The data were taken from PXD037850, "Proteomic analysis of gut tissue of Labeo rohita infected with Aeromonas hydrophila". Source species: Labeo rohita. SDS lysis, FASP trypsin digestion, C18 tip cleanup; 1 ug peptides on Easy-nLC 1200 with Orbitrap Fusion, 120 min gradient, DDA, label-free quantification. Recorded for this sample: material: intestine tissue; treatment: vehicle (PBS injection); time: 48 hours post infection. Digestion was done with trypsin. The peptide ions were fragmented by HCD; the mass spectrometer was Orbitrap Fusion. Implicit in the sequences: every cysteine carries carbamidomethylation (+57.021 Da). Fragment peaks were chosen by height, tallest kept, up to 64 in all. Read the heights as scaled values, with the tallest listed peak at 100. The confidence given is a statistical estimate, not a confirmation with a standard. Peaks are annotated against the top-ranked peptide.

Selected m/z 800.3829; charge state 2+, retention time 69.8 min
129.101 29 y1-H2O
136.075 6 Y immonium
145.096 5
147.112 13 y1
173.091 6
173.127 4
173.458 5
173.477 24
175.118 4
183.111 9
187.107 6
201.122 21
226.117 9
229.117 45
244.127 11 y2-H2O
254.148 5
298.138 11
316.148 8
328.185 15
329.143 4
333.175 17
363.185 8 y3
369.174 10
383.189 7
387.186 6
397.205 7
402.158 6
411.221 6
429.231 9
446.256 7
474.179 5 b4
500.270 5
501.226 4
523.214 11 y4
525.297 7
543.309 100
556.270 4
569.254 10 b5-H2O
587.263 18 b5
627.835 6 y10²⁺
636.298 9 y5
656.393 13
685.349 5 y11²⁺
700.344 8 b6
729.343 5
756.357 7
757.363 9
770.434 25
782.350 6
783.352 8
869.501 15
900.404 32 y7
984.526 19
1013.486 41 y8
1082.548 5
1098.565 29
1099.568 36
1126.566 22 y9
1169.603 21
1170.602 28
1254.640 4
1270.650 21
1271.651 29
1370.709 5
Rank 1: DDDKLLTYLCTDK [0.99]
Formula: C68H110N16O26S
Calculated mass: 1598.7498 Da
Precursor error: +0.9 ppm
Taxon: Labeo rohita
Residues the ladder does not order: T7-Y8, T11-D12
Apparently also in the isolation window: IDVTANDVNLPLGEK (2+, m/z 799.43): 229.117 -> b2, 328.185 -> b3, 333.175 -> y3, 429.231 -> b4, 446.256 -> y4, 500.270 -> b5, 543.309 -> y5, 656.393 -> y6, 770.434 -> y7, 869.501 -> y8, 984.526 -> y9, 1098.565 -> y10, 1169.603 -> y11, 1270.650 -> y12